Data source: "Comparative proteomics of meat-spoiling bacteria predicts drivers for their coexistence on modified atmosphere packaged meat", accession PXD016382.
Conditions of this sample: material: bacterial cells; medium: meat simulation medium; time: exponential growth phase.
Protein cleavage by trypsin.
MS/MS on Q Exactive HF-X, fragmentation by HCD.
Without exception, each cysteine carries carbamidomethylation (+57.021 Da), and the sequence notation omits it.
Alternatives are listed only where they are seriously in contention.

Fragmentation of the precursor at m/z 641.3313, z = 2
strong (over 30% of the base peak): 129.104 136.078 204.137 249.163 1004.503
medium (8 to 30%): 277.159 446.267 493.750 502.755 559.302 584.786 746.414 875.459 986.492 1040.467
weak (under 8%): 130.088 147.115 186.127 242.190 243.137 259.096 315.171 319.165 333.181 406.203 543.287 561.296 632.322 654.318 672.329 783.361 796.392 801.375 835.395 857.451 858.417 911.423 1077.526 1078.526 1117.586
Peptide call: LKEDSYQVDGK
Estimated probability: 98%
Other candidates: none
PTMs: none
Formula: C55H88N14O21
Precursor error: +18.1 ppm
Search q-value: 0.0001
Source protein: Aldose 1-epimerase family protein (RAK27_17895, A0AAW9KA81)
Residues: 56-66
Measured neutral mass: 1280.648 Da
Order taken from the database: S5-V8
Assignments: imm Y at 136.078, y1-H2O at 129.104, y2 at 204.137, y9 at 1040.467, y10^2 at 584.786, y2-H2O at 186.127, y1 at 147.115, b2 at 242.190, y8 at 911.423, b9 at 1078.526, precursor-H2O^2 at 632.322, y1-NH3 at 130.088, y3 at 319.165, y7 at 796.392
Likely co-fragmented peptide: YIEEGKDLEGK/2 at m/z 640.82, with b2 at 277.159, y3 at 333.181, b3 at 406.203, y4 at 446.267, y5 at 561.296, y7 at 746.414, b7 at 835.395, y8 at 875.459, y9 at 1004.503, b9 at 1077.526, y10 at 1117.586